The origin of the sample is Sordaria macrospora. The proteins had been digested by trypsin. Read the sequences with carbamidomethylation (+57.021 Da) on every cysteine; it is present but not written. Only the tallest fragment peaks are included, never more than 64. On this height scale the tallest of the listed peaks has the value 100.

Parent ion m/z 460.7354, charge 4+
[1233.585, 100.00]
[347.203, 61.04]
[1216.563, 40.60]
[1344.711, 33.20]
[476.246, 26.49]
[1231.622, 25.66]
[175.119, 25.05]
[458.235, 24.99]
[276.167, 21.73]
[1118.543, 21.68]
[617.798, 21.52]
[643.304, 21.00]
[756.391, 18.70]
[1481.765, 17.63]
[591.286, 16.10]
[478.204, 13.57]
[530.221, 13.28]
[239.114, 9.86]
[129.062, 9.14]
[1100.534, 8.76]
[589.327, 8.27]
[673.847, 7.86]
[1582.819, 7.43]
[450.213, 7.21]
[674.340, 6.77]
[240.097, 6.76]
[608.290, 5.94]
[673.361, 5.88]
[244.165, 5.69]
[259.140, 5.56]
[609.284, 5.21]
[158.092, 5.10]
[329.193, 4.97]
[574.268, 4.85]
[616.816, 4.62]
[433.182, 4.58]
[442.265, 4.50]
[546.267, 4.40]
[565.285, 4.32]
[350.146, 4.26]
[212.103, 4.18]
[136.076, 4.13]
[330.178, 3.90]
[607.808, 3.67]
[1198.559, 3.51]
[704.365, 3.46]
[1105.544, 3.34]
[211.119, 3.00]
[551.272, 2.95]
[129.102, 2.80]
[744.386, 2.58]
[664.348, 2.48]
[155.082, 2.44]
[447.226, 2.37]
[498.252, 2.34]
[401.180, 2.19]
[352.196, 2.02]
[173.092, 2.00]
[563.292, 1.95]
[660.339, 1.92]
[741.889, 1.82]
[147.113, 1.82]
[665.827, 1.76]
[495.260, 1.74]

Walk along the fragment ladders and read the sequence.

For precursor m/z 460.7354 and charge 4+: neutral mass 1838.912 Da.

y ions read from the C-terminal end; the starting point is water plus a proton (19.018):
y1 175.119: +156.101 = R
y2 276.167: +101.048 = T
y3 347.203: +71.036 = A
y4 476.246: +129.043 = E
y5 589.327: +113.081 = L/I
y6 704.365: +115.038 = D
y? 1118.543: +414.178 = an open gap
y? 1231.622: +113.079 = L/I
y? 1344.711: +113.089 = L/I
y? 1481.765: +137.054 = H
y? 1582.819: +101.054 = T
From the last y ion to the intact peptide (MH+): 257.10 = possibly A + W, or C(+57.02) + P, or E + Q (order not shown)

These steps get as far as {257.10}THLL{414.178}DLEATR, leaving the gaps open. Each L may be isoleucine.

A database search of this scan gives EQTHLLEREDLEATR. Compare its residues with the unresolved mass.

Gap 257.10 -> EQ (257.101)
Gap 414.178 -> ERE (414.186)
Total: 1838.912 Da calculated, 1838.912 Da from the precursor.

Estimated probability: 99%
Marked peaks: [(155.082, "AT-H2O internal"), (158.092, "y1-NH3"), (173.092, "AT internal"), (175.119, "y1"), (211.119, "TH-CO internal"), (239.114, "TH internal"), (240.097, "b2-H2O"), (259.140, "y2-NH3"), (276.167, "y2"), (329.193, "y3-H2O"), (330.178, "y3-NH3"), (347.203, "y3"), (352.196, "THL internal"), (401.180, "RED internal"), (458.235, "y4-H2O"), (476.246, "y4"), (478.204, "b4-H2O"), (495.260, "y8^2"), (530.221, "ERED internal"), (589.327, "y5"), (591.286, "b5-H2O"), (607.808, "y10-NH3^2"), (664.348, "y11-NH3^2"), (704.365, "y6"), (1100.534, "y9-H2O"), (1118.543, "y9"), (1231.622, "y10"), (1233.585, "b10-H2O"), (1344.711, "y11"), (1481.765, "y12"), (1582.819, "y13")]